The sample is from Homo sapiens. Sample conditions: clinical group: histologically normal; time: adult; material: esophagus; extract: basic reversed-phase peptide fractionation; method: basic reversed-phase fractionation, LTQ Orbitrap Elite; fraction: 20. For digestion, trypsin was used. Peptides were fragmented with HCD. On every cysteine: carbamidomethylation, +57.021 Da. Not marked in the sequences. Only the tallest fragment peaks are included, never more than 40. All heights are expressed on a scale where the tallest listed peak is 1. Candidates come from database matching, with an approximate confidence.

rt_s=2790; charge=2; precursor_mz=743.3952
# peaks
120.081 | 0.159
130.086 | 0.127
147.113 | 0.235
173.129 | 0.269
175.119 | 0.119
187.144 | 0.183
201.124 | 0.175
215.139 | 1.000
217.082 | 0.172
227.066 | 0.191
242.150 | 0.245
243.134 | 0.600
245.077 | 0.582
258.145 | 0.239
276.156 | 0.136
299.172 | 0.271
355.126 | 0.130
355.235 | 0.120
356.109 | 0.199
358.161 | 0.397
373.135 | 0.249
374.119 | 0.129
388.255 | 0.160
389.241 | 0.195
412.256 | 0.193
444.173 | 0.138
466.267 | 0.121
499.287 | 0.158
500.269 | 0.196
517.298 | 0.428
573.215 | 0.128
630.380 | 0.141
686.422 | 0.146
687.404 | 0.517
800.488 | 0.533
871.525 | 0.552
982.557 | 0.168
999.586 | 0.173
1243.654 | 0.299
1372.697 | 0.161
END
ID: IEDEQALGIQLQ[+0.9840]K (prob. 98%)
Modifications: deamidation on Q12
Formula: C64H108N16O24
Calculated mass: 1484.7722 Da
Explained intensity: 86%
Residues the ladder does not order: none
Peak identities:
130.086,y_1-17
147.113,y_1
215.139,a_2
217.082,int. ED-28
227.066,int. ED-18
242.150,int. IQ
243.134,b_2
245.077,int. ED
258.145,y_2-18
276.156,y_2
299.172,int. GIQ
355.126,int. DEQ-18
355.235,int. IQL
356.109,int. EDE-18
358.161,b_3
373.135,int. DEQ
374.119,int. EDE
389.241,y_3
412.256,int. LGIQ
444.173,int. DEQA
499.287,y_4-18
500.269,y_4-17
517.298,y_4
630.380,y_5
687.404,y_6
800.488,y_7
871.525,y_8
982.557,y_9-17
999.586,y_9
1243.654,y_11
1372.697,y_12